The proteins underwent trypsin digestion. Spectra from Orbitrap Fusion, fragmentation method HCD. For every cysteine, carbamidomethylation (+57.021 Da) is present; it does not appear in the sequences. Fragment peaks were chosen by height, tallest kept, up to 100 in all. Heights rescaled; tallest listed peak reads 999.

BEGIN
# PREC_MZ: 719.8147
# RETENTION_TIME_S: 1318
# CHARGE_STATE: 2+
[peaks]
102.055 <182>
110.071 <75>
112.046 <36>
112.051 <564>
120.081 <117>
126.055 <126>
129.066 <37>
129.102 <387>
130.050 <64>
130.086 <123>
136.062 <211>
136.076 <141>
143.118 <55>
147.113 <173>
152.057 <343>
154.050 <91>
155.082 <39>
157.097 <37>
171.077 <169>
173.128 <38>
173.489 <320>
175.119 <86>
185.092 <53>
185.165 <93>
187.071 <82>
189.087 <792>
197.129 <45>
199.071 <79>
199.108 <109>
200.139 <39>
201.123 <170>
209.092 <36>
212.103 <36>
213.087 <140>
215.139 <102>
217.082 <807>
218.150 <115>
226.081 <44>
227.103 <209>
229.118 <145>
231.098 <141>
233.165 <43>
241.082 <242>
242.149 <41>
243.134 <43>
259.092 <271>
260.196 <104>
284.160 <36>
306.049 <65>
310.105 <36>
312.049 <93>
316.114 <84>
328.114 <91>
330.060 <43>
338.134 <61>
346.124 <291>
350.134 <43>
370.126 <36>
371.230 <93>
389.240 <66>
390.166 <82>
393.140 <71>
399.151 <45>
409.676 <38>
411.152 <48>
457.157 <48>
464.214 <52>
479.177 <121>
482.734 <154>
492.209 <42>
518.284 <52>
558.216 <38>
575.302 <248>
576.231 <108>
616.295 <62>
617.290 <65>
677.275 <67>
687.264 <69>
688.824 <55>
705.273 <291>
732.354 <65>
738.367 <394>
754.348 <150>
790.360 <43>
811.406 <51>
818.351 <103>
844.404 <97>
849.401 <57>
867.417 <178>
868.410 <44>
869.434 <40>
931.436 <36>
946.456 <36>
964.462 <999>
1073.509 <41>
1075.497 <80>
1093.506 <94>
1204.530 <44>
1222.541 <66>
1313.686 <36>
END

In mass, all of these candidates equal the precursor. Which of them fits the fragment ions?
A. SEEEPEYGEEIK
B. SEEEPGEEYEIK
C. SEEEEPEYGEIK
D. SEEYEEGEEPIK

A = SEEEPEYGEEIK. Matched ions (b and y): 13 for A, 10 for B, 10 for C and 6 for D.

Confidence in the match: confident, 99%
Ion assignments:
m/z 102.055: E immonium
m/z 129.102: y1-H2O
m/z 130.086: y1-NH3
m/z 136.076: Y immonium
m/z 147.113: y1
m/z 187.071: int. GE
m/z 189.087: a2
m/z 199.071: b2-H2O
m/z 199.108: int. EP-CO
m/z 209.092: int. EP-H2O
m/z 215.139: int. EI-CO
m/z 217.082: b2
m/z 227.103: int. EP
m/z 231.098: int. EE-CO
m/z 241.082: int. EE-H2O
m/z 243.134: int. EI
m/z 259.092: int. EE
m/z 260.196: y2
m/z 316.114: int. GEE
m/z 328.114: b3-H2O
m/z 346.124: b3
m/z 350.134: int. EYG
m/z 371.230: y3-H2O
m/z 389.240: y3
m/z 390.166: int. PEY
m/z 457.157: b4-H2O
m/z 479.177: int. EYGE
m/z 482.734: y8++
m/z 518.284: y4
m/z 575.302: y5
m/z 576.231: int. PEYGE
m/z 705.273: int. PEYGEE
m/z 738.367: y6
m/z 849.401: y7-H2O
m/z 867.417: y7
m/z 946.456: y8-H2O
m/z 964.462: y8
m/z 1075.497: y9-H2O
m/z 1093.506: y9
m/z 1204.530: y10-H2O
m/z 1222.541: y10